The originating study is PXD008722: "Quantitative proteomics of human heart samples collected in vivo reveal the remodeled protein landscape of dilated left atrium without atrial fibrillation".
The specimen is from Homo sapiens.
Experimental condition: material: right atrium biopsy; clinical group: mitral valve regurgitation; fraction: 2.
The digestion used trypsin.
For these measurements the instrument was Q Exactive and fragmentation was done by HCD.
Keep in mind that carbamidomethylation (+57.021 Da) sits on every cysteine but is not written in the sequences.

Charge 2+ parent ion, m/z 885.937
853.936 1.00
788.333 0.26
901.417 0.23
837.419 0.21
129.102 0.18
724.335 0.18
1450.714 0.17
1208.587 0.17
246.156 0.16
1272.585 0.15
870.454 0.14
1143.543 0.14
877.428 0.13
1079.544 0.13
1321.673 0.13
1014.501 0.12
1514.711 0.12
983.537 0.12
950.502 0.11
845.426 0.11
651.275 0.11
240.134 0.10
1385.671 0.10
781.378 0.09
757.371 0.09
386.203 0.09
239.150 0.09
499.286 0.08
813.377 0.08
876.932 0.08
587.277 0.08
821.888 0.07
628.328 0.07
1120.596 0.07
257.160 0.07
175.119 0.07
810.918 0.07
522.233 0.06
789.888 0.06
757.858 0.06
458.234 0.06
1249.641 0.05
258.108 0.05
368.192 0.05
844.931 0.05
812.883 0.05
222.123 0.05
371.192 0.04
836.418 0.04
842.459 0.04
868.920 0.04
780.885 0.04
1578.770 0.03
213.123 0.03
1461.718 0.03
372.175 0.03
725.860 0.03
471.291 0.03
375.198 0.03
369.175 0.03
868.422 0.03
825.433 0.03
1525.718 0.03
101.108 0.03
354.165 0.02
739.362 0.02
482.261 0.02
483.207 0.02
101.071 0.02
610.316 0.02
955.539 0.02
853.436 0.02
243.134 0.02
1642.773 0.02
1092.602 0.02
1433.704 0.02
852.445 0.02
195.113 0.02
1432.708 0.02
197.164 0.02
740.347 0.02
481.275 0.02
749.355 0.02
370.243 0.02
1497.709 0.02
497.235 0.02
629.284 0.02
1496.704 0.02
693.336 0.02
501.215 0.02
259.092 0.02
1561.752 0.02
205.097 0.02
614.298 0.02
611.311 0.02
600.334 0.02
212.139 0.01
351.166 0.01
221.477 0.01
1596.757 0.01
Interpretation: KQELEEILHEM[Oxidation]EAR
Confidence: very strong
Mods: oxidation on M11
Molecular formula: C74H123N21O27S
Monoisotopic mass: 1769.8618 Da
Cleavages seen: 13 of 13
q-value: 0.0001
Source protein: Myosin-11 (MYH11, P35749)
Position in protein: 917-930
Protein's organism: Homo sapiens
Assignments:
m/z 853.94: precursor-CH4SO++
m/z 788.33: y6
m/z 901.42: y7
m/z 837.42: y7-CH4SO
m/z 724.34: y6-CH4SO
m/z 1450.71: y12-CH4SO
m/z 1208.59: y10-CH4SO
m/z 246.16: y2
m/z 1272.59: y10
m/z 870.45: b7
m/z 1143.54: y9
m/z 877.43: precursor-NH3++
m/z 1079.54: y9-CH4SO
m/z 1321.67: y11-CH4SO
m/z 1014.50: y8
m/z 1514.71: y12
m/z 983.54: b8
m/z 950.50: y8-CH4SO
m/z 651.28: y5
m/z 240.13: b2-NH3
m/z 1385.67: y11
m/z 757.37: b6
m/z 386.20: b3
m/z 239.15: b2-H2O
m/z 499.29: b4
m/z 813.38: y13-NH3++
m/z 876.93: precursor-H2O++
m/z 587.28: y5-CH4SO
m/z 821.89: y13++
m/z 628.33: b5
m/z 1120.60: b9
m/z 257.16: b2
m/z 175.12: y1
m/z 522.23: y4
m/z 789.89: y13-CH4SO++
m/z 757.86: y12++
m/z 458.23: y4-CH4SO
m/z 1249.64: b10
m/z 258.11: internal QE
m/z 368.19: b3-H2O
m/z 812.88: y13-H2O++
m/z 371.19: internal QEL
m/z 842.46: a7
m/z 1578.77: y13-CH4SO
m/z 1461.72: b12-CH4SO
m/z 372.18: internal ELE
m/z 725.86: y12-CH4SO++
m/z 471.29: a4
m/z 375.20: y3
m/z 369.18: b3-NH3
m/z 1525.72: b12
m/z 101.11: a1
m/z 354.17: internal ELE-H2O
m/z 739.36: b6-H2O
m/z 482.26: b4-NH3
m/z 101.07: Imm-Q
m/z 610.32: b5-H2O
m/z 955.54: a8
m/z 853.44: b7-NH3
m/z 243.13: internal EL
m/z 1642.77: y13
m/z 1092.60: a9
m/z 852.45: b7-H2O
m/z 740.35: b6-NH3
m/z 481.28: b4-H2O
m/z 1497.71: y12-H2O isotope
m/z 1496.70: y12-H2O
m/z 693.34: y11++
m/z 501.22: internal ELEE
m/z 259.09: internal EE
m/z 600.33: a5
m/z 1596.76: b13